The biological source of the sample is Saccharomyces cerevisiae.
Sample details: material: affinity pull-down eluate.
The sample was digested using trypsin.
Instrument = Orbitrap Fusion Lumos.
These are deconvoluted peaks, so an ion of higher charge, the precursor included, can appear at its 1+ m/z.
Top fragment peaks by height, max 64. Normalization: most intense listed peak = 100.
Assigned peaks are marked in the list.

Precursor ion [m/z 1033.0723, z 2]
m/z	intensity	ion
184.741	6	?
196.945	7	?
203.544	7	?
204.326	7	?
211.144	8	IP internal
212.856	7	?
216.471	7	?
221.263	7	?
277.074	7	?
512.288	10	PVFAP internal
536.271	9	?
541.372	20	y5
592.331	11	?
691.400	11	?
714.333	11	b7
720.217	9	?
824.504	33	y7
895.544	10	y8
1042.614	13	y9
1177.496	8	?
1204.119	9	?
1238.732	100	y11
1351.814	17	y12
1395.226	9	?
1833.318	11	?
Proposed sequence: GDVVDDIIPVFAPWPALLK (fairly confident, 90%)
Theoretical neutral mass: 2064.1296 Da
Matched intensity: 63%
Cleavages seen: 6 of 18
Source protein: Ribosome quality control complex subunit 2 (RQC2, Q12532)
Residues: 931-949
Protein's organism: Saccharomyces cerevisiae
Stretches of unproven order: G1-I7, P9-V10, P13-W14, P15-K19